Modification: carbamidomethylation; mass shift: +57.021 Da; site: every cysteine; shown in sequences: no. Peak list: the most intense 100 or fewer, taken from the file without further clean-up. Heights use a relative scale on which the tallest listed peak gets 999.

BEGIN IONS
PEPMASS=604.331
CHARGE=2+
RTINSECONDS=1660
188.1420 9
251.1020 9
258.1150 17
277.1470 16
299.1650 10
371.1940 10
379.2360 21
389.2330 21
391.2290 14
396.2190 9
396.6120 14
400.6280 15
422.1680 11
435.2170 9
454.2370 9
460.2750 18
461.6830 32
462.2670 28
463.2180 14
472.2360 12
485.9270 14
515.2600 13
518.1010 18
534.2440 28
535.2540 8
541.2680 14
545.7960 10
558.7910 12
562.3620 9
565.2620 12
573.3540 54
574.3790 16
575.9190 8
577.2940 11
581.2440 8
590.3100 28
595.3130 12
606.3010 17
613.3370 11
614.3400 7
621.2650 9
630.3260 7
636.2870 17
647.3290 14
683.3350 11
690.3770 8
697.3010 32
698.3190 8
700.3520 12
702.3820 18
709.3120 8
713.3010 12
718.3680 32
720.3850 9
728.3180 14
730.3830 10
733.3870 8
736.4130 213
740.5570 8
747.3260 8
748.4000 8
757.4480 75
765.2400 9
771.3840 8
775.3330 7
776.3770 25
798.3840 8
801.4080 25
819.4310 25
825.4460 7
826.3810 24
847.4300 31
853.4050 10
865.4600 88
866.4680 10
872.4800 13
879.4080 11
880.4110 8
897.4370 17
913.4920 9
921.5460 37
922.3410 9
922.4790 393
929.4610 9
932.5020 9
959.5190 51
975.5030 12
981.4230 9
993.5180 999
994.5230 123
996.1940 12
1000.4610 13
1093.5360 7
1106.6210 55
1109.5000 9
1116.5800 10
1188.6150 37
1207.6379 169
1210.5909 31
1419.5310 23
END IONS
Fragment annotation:
  389.2330 y3 +LEK
  460.2750 y4 +A
  573.3540 y5 +I
  736.4130 y6 +Y
  865.4600 y7 +E
  922.4790 y8 +G
  993.5180 y9 +A
  1106.6210 y10 +L
  472.2360 b5
  819.4310 b8 +YIA
  932.5020 b9 +L
  975.5030 y9-H2O
  730.3830 b7-H2O
  801.4080 b8-H2O
  595.3130 precursor-H2O^2+
  463.2180 int GEYI
  866.4680 y7 M+1
  994.5230 y9 M+1
Top candidate: TLAGEYIALEK
How sure: 99%
Backbone bonds with an ion: 9 of 10; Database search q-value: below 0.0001; Organism: Periconia digitata; Measured neutral mass: 1206.647 Da; Stretches of unproven order: E10-K11

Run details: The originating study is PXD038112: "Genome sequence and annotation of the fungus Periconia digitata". This one is from Periconia digitata. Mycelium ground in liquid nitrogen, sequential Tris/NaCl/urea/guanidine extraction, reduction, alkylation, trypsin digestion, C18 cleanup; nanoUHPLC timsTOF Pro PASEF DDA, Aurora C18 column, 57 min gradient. The sample: strain: Y3 (CNCM I-4278); material: mycelium. Digested with trypsin. The experiment used timsTOF Pro as its mass spectrometer.